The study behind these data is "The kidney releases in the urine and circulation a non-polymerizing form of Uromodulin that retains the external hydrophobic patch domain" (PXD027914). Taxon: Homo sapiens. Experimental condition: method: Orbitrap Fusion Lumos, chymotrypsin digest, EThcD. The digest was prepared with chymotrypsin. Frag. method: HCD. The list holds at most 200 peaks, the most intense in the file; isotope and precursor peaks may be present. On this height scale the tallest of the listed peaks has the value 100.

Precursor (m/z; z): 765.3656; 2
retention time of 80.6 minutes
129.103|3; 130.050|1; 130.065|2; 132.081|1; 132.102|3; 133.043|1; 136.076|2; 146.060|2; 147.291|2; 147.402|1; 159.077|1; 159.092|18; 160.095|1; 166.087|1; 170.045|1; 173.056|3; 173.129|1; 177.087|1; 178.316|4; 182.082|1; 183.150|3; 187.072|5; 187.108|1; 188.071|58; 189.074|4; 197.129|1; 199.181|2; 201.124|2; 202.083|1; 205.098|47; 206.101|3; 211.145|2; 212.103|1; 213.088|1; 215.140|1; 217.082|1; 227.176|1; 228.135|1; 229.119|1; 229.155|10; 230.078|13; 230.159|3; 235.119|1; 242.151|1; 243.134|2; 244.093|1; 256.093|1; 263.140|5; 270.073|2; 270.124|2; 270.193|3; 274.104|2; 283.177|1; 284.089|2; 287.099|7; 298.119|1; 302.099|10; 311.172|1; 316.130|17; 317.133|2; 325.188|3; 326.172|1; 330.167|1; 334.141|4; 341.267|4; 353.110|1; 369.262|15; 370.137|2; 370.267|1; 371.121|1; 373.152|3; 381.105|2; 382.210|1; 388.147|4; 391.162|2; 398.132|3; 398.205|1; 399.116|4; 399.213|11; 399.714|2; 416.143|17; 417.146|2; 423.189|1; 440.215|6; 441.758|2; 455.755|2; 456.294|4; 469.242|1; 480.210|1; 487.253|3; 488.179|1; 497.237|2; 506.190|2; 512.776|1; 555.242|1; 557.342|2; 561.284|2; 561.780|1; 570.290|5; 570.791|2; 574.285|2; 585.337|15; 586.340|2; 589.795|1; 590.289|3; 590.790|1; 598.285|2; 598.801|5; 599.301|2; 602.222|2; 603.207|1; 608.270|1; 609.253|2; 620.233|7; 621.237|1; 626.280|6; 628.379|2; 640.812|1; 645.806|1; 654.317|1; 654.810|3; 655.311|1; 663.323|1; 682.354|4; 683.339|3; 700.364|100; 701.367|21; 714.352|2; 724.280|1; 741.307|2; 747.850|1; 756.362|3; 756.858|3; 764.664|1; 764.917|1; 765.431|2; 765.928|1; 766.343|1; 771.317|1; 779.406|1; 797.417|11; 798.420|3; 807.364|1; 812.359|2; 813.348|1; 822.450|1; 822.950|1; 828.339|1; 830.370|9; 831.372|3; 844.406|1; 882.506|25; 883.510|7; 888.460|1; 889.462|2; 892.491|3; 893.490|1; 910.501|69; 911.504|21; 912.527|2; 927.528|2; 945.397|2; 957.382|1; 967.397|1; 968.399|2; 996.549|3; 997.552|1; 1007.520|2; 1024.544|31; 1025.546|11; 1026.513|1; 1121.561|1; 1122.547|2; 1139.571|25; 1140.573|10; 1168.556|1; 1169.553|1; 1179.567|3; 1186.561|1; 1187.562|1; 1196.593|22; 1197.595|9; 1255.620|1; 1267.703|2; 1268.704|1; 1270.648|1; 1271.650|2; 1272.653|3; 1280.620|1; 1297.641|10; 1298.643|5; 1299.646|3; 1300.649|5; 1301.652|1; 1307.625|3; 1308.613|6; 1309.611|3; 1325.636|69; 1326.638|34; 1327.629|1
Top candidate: RLVSEDPINDGEW
Match confidence: 99%
Modified residues: none; Mass error: +0.6 ppm; Backbone bonds with an ion: 11 of 12; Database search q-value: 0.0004; From protein: Basement membrane-specific heparan sulfate proteoglycan core protein (HSPG2, P98160); Protein positions: 4281-4293; Observed mass: 1528.717 Da; Specificity: one end was not made by the enzyme; Order taken from the database: R1-L2
Fragment ions:
m/z 159.077: int(GE-CO)
m/z 159.092: imm(W)
m/z 160.095: imm(W) M+1
m/z 173.056: int(DG)
m/z 183.150: int(PI-CO)
m/z 187.072: int(GE)
m/z 187.108: int(VS)
m/z 202.083: int(ND-CO)
m/z 205.098: y1
m/z 206.101: y1 M+1
m/z 211.145: int(PI)
m/z 213.088: int(DP)
m/z 217.082: int(SE)
m/z 228.135: int(IN)
m/z 230.078: int(ND)
m/z 270.193: b2
m/z 284.089: int(DGE-H2O)
m/z 287.099: int(NDG)
m/z 302.099: int(DGE)
m/z 316.130: y2-H2O
m/z 317.133: y2-H2O M+1
m/z 325.188: int(PIN)
m/z 326.172: int(DPI)
m/z 334.141: y2
m/z 341.267: a3
m/z 369.262: b3
m/z 370.267: b3 M+1
m/z 373.152: y3-H2O
m/z 391.162: y3
m/z 399.213: b7++
m/z 399.714: b7++ M+1
m/z 416.143: int(NDGE)
m/z 417.146: int(NDGE) M+1
m/z 440.215: int(DPIN)
m/z 455.755: b8++
m/z 456.294: b4
m/z 488.179: y4-H2O
m/z 497.237: int(PINDG)
m/z 506.190: y4
m/z 512.776: b9++
m/z 557.342: a5
m/z 561.284: b10-H2O++
m/z 570.290: b10++
m/z 570.791: b10++ M+1
m/z 585.337: b5
m/z 586.340: b5 M+1
m/z 589.795: b11-H2O++
m/z 590.289: b11-NH3++
m/z 590.790: b11-NH3++ M+1
m/z 598.801: b11++
m/z 599.301: b11++ M+1
m/z 602.222: y5-H2O
m/z 603.207: y5-NH3
m/z 620.233: y5
m/z 621.237: y5 M+1
m/z 626.280: int(PINDGE)
m/z 654.317: b12-H2O++
m/z 654.810: b12-NH3++
m/z 655.311: b12-NH3++ M+1
m/z 663.323: b12++
m/z 682.354: b6-H2O
m/z 683.339: b6-NH3
m/z 700.364: b6
m/z 701.367: b6 M+1
m/z 756.362: parent-H2O++
m/z 756.858: parent-NH3++
m/z 779.406: b7-H2O
m/z 797.417: b7
m/z 798.420: b7 M+1
m/z 812.359: y7-H2O
m/z 813.348: y7-NH3
m/z 830.370: y7
m/z 831.372: y7 M+1
m/z 882.506: a8
m/z 883.510: a8 M+1
m/z 892.491: b8-H2O
m/z 893.490: b8-H2O M+1
m/z 910.501: b8
m/z 911.504: b8 M+1
m/z 945.397: y8
m/z 996.549: a9
m/z 997.552: a9 M+1
m/z 1007.520: b9-NH3
m/z 1024.544: b9
m/z 1025.546: b9 M+1
m/z 1121.561: b10-H2O
m/z 1122.547: b10-NH3
m/z 1139.571: b10
m/z 1140.573: b10 M+1
m/z 1179.567: b11-NH3
m/z 1196.593: b11
m/z 1197.595: b11 M+1
m/z 1297.641: a12
m/z 1298.643: a12 M+1
m/z 1299.646: a12 M+2
m/z 1300.649: a12 M+3
m/z 1307.625: b12-H2O
m/z 1308.613: b12-NH3
m/z 1309.611: b12-NH3 M+1
m/z 1325.636: b12
m/z 1326.638: b12 M+1